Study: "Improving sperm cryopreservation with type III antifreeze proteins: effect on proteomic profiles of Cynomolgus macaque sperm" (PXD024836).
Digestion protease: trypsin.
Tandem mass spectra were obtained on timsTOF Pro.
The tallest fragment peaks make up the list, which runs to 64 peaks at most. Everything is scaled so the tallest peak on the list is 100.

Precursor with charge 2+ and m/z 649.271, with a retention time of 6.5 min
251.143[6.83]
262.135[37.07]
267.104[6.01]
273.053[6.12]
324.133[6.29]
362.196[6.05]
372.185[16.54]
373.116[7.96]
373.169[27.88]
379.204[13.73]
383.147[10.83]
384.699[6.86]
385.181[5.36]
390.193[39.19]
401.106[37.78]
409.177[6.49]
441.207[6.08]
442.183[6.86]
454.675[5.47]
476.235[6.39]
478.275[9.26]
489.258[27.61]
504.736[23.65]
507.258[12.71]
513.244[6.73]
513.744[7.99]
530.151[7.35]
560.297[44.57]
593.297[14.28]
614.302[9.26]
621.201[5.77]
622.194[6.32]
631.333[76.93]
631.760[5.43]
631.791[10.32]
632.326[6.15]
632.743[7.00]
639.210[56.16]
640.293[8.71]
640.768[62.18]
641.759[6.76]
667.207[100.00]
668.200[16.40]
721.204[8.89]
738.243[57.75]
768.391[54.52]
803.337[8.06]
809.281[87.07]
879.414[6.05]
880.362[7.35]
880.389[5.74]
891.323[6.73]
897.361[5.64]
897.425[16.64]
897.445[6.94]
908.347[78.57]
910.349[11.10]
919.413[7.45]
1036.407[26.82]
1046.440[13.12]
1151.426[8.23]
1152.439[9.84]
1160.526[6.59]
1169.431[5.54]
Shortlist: {"C[+39.9949]EQEHAAVQDK": "likely"}
What each peak is: 262.135 y2, 390.193 y3, 489.258 y4, 560.297 y5, 631.333 y6, 768.391 y7, 384.699 y7^2, 897.445 y8, 513.244 y9^2, 273.053 b2, 401.106 b3, 530.151 b4, 667.207 b5, 738.243 b6, 809.281 b7, 908.347 b8, 454.675 b8^2, 1036.407 b9, 1151.426 b10, 372.185 y3-H2O, 373.169 y3-NH3, 614.302 y6-NH3, 879.414 y8-H2O, 504.736 y9-NH3^2, 721.204 b6-NH3, 891.323 b8-NH3, 373.116 a3, 639.210 a5, 267.104 EH internal, 379.204 HAAV internal, 409.177 EHAA internal, 513.744 y9^2 isotope, 1152.439 b10 isotope